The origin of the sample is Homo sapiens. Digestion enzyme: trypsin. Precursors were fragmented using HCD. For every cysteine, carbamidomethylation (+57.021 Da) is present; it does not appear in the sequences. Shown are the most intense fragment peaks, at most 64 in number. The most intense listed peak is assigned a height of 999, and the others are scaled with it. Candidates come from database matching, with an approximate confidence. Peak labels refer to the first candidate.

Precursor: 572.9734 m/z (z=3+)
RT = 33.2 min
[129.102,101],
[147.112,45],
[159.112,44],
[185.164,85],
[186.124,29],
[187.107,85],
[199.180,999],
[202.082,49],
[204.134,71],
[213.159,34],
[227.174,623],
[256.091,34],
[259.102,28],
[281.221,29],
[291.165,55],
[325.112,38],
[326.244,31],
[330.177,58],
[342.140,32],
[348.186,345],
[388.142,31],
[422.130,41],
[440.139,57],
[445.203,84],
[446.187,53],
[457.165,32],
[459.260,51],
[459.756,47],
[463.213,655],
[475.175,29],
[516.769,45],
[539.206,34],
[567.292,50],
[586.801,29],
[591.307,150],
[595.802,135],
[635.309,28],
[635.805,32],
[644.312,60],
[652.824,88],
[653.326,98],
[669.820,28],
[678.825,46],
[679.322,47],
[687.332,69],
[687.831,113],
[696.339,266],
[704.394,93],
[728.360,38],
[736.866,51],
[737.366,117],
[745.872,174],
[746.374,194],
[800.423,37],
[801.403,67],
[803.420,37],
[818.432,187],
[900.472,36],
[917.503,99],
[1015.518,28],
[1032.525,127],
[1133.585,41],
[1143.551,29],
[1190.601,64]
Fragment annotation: 147.112 y1; 204.134 y2; 291.165 y3; 348.186 y4; 463.213 y5; 591.307 y6; 704.394 y7; 818.432 y8; 917.503 y9; 1032.525 y10; 516.769 y10++; 1133.585 y11; 567.292 y11++; 1190.601 y12; 595.802 y12++; 652.824 y13++; 696.339 y14++; 745.872 y15++; 227.174 b2; 326.244 b3; 129.102 y1-H2O; 186.124 y2-H2O; 187.107 y2-NH3; 330.177 y4-H2O; 445.203 y5-H2O; 446.187 y5-NH3; 801.403 y8-NH3; 900.472 y9-NH3; 586.801 y12-H2O++; 644.312 y13-NH3++; 687.332 y14-H2O++; 687.831 y14-NH3++; 736.866 y15-H2O++; 737.366 y15-NH3++; 199.180 a2; 185.164 int. LV-CO; 202.082 int. SN; 213.159 int. LV; 259.102 int. SNG; 388.142 int. NGTD; 653.326 y13++ isotope; 746.374 y15++ isotope
Match: ILVSNGTDVNLKN[Deamidated]GSGK (0.99)
PTMs: deamidation on N13; Chemical formula: C72H125N21O27; Backbone bonds with an ion: 15 of 16; Protein match: Fibronectin type 3 and ankyrin repeat domains protein 1 (FANK1, Q8TC84); Taxon: Homo sapiens; Residues whose order the peaks leave open: none